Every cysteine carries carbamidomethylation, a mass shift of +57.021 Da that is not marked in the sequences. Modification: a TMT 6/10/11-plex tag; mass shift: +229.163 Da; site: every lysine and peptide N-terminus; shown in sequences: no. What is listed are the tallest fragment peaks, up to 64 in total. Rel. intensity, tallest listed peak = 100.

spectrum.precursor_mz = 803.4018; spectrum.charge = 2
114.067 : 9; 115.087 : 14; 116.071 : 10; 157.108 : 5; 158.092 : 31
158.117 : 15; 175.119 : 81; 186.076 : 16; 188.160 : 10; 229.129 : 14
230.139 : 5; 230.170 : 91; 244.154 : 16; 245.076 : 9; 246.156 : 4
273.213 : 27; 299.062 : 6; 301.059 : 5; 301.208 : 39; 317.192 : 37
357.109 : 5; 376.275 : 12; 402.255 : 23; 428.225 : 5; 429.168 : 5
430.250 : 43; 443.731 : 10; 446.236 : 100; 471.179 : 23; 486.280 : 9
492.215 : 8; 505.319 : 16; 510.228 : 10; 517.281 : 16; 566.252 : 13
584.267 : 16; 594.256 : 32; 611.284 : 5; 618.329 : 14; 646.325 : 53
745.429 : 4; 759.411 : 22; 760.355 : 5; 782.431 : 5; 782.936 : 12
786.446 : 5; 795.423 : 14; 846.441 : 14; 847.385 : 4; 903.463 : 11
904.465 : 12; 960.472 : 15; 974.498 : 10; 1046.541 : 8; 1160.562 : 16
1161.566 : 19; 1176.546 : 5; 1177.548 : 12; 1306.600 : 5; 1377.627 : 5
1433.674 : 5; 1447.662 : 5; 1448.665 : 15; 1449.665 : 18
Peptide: AQ[Deamidated]SELSGAADEAAR (confident, 99%)
PTMs: deamidation on Q2
Molecular formula: C62[13C]4H109N18[15N]O27
Error: +2.8 ppm
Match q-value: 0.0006
Protein: ATP synthase F(1) complex subunit delta, mitochondrial (Atp5f1d, Q9D3D9)
Position in protein: 137-150
Protein's organism: Mus musculus
Precursor neutral mass: 1604.789 Da
Fragment matches:
m/z 175.119: y1 +R
m/z 246.156: y2 +A
m/z 317.192: y3 +A
m/z 446.236: y4 +E
m/z 760.355: y8
m/z 847.385: y9 +S
m/z 960.472: y10 +L
m/z 1176.546: y12 +SE
m/z 301.208: b1 +A
m/z 430.250: b2 +Q[Deamidated]
m/z 517.281: b3 +S
m/z 646.325: b4 +E
m/z 759.411: b5 +L
m/z 846.441: b6 +S
m/z 903.463: b7 +G
m/z 974.498: b8 +A
m/z 1160.562: b10 +AD
m/z 157.108: y1-H2O
m/z 158.092: y1-NH3
m/z 229.129: y2-NH3
m/z 428.225: y4-H2O
m/z 273.213: a1
m/z 402.255: a2
m/z 618.329: a4
m/z 245.076: internal DE
m/z 230.170: cleaved tag
m/z 904.465: b7 13C
m/z 1161.566: b10 13C

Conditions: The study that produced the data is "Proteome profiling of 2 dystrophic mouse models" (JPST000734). Sample origin: Mus musculus. Conditions of this sample: strain: C57BL/6 background; material: tibialis anterior muscle; health: mixed: healthy and Duchenne muscular dystrophy models; multiplexed genotypes: wild type, mdx, mdx52 (3 mice each); fraction: IEF fraction 13. The digest was prepared with trypsin. The instrument in this experiment was Q Exactive; ions were fragmented by HCD.